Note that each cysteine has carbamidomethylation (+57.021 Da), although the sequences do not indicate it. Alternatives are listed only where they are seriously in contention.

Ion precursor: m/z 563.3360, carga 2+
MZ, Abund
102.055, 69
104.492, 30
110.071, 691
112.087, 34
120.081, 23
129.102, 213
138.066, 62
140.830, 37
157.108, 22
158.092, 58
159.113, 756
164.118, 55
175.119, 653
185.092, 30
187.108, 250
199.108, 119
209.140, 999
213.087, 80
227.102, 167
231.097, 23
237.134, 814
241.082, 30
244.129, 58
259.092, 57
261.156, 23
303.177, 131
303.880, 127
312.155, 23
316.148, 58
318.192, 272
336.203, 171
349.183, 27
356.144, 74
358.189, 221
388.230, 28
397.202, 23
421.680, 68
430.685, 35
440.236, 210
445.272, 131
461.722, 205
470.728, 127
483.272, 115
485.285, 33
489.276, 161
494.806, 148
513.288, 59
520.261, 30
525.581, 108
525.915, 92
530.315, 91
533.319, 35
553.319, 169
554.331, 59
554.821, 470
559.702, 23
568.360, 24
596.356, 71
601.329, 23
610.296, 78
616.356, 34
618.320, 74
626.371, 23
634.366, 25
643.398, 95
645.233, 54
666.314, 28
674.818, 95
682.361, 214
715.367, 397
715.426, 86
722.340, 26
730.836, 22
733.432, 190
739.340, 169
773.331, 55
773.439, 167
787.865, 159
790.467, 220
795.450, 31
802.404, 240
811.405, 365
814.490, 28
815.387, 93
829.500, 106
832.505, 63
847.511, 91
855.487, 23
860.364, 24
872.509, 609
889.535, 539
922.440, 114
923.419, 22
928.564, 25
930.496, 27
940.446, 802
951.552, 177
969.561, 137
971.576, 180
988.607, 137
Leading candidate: HVVFIAQRR (prob. 0.99)
Chemical formula: C51H84N18O11; Theoretical neutral mass: 1124.6567 Da; Share of listed intensity explained: 47%; Measured neutral mass: 1124.657 Da; Stretches of unproven order: A6-Q7
Interpreted peaks: 175.12 -> y1; 530.32 -> y4; 643.40 -> y5; 790.47 -> y6; 889.54 -> y7; 445.27 -> y7++; 988.61 -> y8; 494.81 -> y8++; 237.13 -> b2; 336.20 -> b3; 483.27 -> b4; 596.36 -> b5; 795.45 -> b7; 951.55 -> b8; 157.11 -> y1-H2O; 158.09 -> y1-NH3; 513.29 -> y4-NH3; 626.37 -> y5-NH3; 773.44 -> y6-NH3; 872.51 -> y7-NH3; 971.58 -> y8-NH3; 318.19 -> b3-H2O; 209.14 -> a2; 568.36 -> a5; 554.33 -> precursor-H2O++; 554.82 -> precursor-NH3++; 110.07 -> H immonium; 112.09 -> R-NH3 immonium; 120.08 -> F immonium
Probable second peptide in the scan: IPEESSDKSPETVNR (3+), giving 388.23 -> y3; 489.28 -> y4; 618.32 -> y5; 802.40 -> y7; 930.50 -> y8

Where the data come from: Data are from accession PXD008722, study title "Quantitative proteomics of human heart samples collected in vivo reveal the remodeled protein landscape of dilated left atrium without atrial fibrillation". Species of origin: Homo sapiens. Sample conditions: material: right atrium biopsy; clinical group: mitral valve regurgitation; fraction: 5. Digestion of the proteins employed trypsin. MS2 spectra: HCD, acquired on Q Exactive.